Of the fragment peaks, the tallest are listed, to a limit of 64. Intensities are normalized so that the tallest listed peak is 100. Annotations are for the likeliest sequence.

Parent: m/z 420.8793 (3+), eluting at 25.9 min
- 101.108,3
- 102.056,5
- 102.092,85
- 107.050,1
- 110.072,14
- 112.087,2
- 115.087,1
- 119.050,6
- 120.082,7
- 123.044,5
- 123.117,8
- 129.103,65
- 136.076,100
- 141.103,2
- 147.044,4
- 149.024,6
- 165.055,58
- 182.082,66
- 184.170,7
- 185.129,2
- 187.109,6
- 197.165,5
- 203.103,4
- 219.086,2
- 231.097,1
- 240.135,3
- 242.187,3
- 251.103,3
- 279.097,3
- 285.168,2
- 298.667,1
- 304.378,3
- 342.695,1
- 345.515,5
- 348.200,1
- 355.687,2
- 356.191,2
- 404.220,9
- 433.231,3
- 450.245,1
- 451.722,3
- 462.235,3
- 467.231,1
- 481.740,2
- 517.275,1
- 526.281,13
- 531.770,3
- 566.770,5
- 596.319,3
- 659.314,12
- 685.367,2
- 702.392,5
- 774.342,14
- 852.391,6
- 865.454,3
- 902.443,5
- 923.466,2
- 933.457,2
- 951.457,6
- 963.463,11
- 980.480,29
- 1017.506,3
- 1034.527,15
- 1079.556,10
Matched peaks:
y1+ +Y 182.082
y9++ 566.770
b6+ 702.392
b7+ +Y 865.454
b7++ 433.231
b8+ +D 980.480
b9+ +V 1079.556
b6-NH3+ 685.367
b6-H2O++ 342.695
b8-NH3+ 963.463
b8-H2O++ 481.740
b9-NH3++ 531.770
a1+ 101.108
R-NH3 immonium 112.087
Y immonium 136.076
Rank 1: KSRSKDYDVY
Posterior probability: 0.99
Elemental formula: C55H85N15O19
Theoretical neutral mass: 1259.6146 Da
Precursor error: +1.2 ppm
Intensity explained: 37%
Protein: Zinc finger CCCH domain-containing protein 8 (ZC3H8, Q8N5P1)
Location: 67-76
Protein's organism: Homo sapiens
Precursor neutral mass: 1259.616 Da

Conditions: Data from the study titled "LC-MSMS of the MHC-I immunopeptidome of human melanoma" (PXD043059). Organism: Homo sapiens. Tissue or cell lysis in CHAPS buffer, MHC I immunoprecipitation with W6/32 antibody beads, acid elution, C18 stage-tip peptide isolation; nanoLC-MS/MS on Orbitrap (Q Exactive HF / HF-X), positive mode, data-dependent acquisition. Experimental condition: extract: MHC class I immunoprecipitated peptides. Enzyme field: none; sample not digested.